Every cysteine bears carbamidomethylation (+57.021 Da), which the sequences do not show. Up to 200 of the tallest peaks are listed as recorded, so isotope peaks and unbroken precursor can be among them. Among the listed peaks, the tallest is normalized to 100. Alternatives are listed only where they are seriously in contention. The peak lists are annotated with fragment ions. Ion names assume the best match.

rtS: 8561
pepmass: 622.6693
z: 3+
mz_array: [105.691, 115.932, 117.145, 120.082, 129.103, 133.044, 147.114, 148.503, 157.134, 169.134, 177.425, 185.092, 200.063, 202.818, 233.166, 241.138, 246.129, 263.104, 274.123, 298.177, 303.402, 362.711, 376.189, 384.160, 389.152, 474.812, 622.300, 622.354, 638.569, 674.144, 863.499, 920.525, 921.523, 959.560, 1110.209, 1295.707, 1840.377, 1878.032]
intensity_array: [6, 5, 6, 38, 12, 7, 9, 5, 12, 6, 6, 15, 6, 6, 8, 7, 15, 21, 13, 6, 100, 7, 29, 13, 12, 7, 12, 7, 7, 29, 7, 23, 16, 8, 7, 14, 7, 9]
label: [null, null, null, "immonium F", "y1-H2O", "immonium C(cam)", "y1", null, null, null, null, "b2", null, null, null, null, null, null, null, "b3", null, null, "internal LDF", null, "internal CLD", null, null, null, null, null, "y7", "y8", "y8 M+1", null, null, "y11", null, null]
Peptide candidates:
1) (ac)-AALCLDFLGFQEALKK, very likely
PTMs: acetylation on the N-terminus | Monoisotopic mass: 1864.9757 Da

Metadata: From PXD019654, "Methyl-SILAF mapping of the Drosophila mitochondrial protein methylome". The sample was taken from Drosophila melanogaster. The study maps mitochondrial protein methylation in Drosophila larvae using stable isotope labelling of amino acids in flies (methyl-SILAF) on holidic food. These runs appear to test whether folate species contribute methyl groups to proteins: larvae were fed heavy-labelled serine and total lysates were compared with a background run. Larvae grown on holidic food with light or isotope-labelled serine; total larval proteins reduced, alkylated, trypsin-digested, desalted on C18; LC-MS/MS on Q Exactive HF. Protease for the digest: trypsin. How were the ions fragmented? By HCD.